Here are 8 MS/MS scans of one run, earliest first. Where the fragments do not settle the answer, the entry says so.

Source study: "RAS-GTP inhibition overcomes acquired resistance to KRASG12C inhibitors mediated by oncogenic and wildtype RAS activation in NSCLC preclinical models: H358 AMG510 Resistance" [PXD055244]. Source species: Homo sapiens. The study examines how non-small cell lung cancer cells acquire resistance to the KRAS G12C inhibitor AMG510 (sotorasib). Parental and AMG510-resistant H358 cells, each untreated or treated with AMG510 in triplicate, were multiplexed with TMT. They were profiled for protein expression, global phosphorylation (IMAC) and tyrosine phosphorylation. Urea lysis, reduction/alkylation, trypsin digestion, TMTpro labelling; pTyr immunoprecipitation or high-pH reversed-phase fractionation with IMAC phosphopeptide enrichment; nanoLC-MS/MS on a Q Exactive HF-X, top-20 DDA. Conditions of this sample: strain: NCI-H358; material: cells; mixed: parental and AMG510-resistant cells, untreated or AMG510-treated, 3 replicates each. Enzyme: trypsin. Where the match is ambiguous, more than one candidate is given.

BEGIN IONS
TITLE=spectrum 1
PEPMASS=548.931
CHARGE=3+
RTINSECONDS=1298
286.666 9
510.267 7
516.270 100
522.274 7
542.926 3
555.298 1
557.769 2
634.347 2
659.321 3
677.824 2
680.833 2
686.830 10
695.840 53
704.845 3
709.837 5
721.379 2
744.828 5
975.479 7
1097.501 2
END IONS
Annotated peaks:
286.67  y(5)++
634.35  b(4)
721.38  b(5) +S
555.30  y(5)-NH3
557.77  y(12)-H3PO4++
975.48  b(8)-H3PO4
516.27  precursor-H3PO4+++
542.93  precursor-H2O+++
Matches:
  (tmtpro)-QGSGSGQS(ph)PSRGR, 90%
Modified residues: a TMTpro tag on the N-terminus and phosphorylation on S8

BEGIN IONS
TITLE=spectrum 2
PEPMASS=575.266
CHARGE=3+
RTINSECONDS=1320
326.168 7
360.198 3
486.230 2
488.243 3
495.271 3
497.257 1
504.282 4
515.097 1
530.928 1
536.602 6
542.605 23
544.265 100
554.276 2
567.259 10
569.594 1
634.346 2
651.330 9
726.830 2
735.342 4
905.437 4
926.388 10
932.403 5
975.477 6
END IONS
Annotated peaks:
360.20  y(3) +GQR
497.26  y(4) +H
554.28  y(5) +G
651.33  y(6) +P
326.17  y(6)++
634.35  b(4)
905.44  y(9)-H3PO4
975.48  b(8)-H3PO4
542.61  precursor-H3PO4+++
569.59  precursor-NH3+++
Matches:
  (tmtpro)-QGSGSGQS(ph)PGHGQR, 80%
  (tmtpro)-QGSGS(ph)GQSPGHGQR, 10%
The fragments leave the site open.

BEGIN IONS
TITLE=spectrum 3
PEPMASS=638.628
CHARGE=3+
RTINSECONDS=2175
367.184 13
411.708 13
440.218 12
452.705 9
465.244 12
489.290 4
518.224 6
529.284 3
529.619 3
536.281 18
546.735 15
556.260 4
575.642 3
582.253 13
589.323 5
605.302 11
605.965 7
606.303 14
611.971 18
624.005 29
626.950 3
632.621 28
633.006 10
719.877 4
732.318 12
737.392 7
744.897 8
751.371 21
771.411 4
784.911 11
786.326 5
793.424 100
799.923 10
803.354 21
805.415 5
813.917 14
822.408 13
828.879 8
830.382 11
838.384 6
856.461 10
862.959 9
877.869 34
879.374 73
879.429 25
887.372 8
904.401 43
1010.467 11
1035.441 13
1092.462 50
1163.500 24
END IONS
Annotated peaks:
489.29  y(4)
732.32  y(5) +Y(ph)
803.35  y(6) +A
904.40  y(7) +T
452.71  y(7)++
1035.44  y(8) +M
518.22  y(8)++
1092.46  y(9) +G
546.74  y(9)++
1163.50  y(10) +A
582.25  y(10)++
465.24  b(1) +(tmtpro)-C(cam)
536.28  b(2) +A
751.37  b(4) +SQ
822.41  b(5) +A
879.43  b(6) +G
1010.47  b(7) +M
786.33  y(6)-NH3
887.37  y(7)-NH3
605.30  b(3)-H2O
605.97  precursor-H3PO4+++
632.62  precursor-H2O+++
606.30  precursor-H3PO4+++ M+1
Matches:
  (tmtpro)-C(cam)ASQAGMTAY(ph)GTRR, 99%
Modified residues: a TMTpro tag on the N-terminus, carbamidomethylation on C1 and phosphorylation on Y10

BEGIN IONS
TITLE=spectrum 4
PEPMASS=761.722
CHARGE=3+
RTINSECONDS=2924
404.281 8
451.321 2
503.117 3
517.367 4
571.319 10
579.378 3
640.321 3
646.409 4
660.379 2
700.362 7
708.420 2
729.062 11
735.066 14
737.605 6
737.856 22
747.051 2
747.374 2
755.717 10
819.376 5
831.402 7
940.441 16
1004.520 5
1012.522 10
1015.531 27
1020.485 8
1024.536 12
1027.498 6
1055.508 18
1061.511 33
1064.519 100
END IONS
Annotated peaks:
451.32  y(1) +K(tmtpro)
579.38  y(3) +GA
708.42  y(4) +E
640.32  y(8)++
819.38  y(11)++ +DNE
940.44  y(13)++ +IE
404.28  b(1) +(tmtpro)-V
517.37  b(2) +I
646.41  b(3) +E
1004.52  b(6) +DNE
729.06  precursor-H3PO4+++
755.72  precursor-H2O+++
Matches:
  (tmtpro)-VIEDNEY(ph)TAREGAK(tmtpro), 95%
Modified residues: a TMTpro tag on the N-terminus, phosphorylation on Y7 and a TMTpro tag on K14

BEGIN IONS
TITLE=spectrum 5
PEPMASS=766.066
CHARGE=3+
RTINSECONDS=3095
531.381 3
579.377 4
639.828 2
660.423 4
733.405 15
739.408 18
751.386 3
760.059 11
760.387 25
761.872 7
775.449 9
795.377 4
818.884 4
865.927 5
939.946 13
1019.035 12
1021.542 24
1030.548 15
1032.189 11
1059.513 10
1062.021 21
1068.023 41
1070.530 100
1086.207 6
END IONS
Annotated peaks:
579.38  y(3) +GAK(tmtpro)
639.83  y(8)++
818.88  y(11)++ +DNE
939.95  y(13)++ +IE
531.38  b(2) +(tmtpro)-LI
660.42  b(3) +E
775.45  b(4) +D
795.38  b(10)++
733.41  precursor-H3PO4+++
760.06  precursor-H2O+++
760.39  precursor-NH3+++
Matches:
  (tmtpro)-LIEDNEY(ph)TARQGAK(tmtpro), 98%
Modified residues: a TMTpro tag on the N-terminus, phosphorylation on Y7 and a TMTpro tag on K14

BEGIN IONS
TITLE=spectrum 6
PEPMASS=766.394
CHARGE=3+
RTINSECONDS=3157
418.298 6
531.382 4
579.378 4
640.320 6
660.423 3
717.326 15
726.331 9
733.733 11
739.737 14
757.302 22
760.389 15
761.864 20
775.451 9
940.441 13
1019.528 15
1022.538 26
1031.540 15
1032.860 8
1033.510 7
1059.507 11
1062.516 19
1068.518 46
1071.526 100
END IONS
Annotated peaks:
579.38  y(3) +GAK(tmtpro)
640.32  y(8)++
761.86  y(10)++ +NE
940.44  y(13)++ +IED
418.30  b(1) +(tmtpro)-L
531.38  b(2) +I
660.42  b(3) +E
775.45  b(4) +D
733.73  precursor-H3PO4+++
760.39  precursor-H2O+++
Matches:
  (tmtpro)-LIEDNEY(ph)TAREGAK(tmtpro), 85%
Modified residues: a TMTpro tag on the N-terminus, phosphorylation on Y7 and a TMTpro tag on K14

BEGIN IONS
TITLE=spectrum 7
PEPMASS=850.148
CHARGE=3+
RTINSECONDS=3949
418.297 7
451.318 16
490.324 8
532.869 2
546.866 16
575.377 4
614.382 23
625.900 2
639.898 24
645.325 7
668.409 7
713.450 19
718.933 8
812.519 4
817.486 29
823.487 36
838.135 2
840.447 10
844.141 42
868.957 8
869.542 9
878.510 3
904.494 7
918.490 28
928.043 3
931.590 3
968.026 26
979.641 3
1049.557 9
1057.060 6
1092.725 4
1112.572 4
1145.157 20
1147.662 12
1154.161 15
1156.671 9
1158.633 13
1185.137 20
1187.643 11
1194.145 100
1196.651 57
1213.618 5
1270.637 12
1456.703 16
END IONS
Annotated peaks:
451.32  y(1) +K(tmtpro)
614.38  y(2) +Y
713.45  y(3) +V
812.52  y(4) +V
869.54  y(5) +G
1112.57  y(6) +Y(ph)
1213.62  y(7) +T
1270.64  y(8) +G
1456.70  y(10) +GE
418.30  b(1) +(tmtpro)-I
979.64  b(3) +EK(tmtpro)
490.32  b(3)++
1092.73  b(4) +I
546.87  b(4)++
575.38  b(5)++ +G
639.90  b(6)++ +E
668.41  b(7)++ +G
718.93  b(8)++ +T
840.45  b(9)++ +Y(ph)
868.96  b(10)++ +G
918.49  b(11)++ +V
968.03  b(12)++ +V
1049.56  b(13)++ +Y
1057.06  y(13)-H2O++
817.49  precursor-H3PO4+++
844.14  precursor-H2O+++
Matches:
  (tmtpro)-IEK(tmtpro)IGEGTY(ph)GVVYK(tmtpro), 99%
Modified residues: a TMTpro tag on the N-terminus, a TMTpro tag on K3, phosphorylation on Y9 and a TMTpro tag on K14

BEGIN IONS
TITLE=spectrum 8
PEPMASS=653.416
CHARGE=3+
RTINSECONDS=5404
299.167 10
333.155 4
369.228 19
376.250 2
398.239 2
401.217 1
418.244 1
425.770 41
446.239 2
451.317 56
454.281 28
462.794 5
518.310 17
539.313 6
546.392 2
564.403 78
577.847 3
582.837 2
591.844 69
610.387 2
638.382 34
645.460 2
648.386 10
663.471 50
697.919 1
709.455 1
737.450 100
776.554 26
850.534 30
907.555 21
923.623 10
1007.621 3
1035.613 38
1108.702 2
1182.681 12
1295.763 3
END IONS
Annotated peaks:
451.32  y(1) +K(tmtpro)
564.40  y(2) +L
663.47  y(3) +V
776.55  y(4) +L
923.62  y(5) +F
1108.70  y(7) +GQ
376.25  b(1) +(tmtpro)-A
539.31  b(2) +Y
638.38  b(3) +V
737.45  b(4) +V
850.53  b(5) +L
907.56  b(6) +G
1035.61  b(7) +Q
1182.68  b(8) +F
1295.76  b(9) +L
546.39  y(2)-H2O
645.46  y(3)-H2O
610.39  a(3)
709.46  a(4)
1007.62  a(7)
333.16  GQF internal
398.24  VLGQ internal
446.24  LGQF internal
Matches:
  (tmtpro)-AYVVLGQFLVLK(tmtpro), 99%
Modified residues: a TMTpro tag on the N-terminus and a TMTpro tag on K12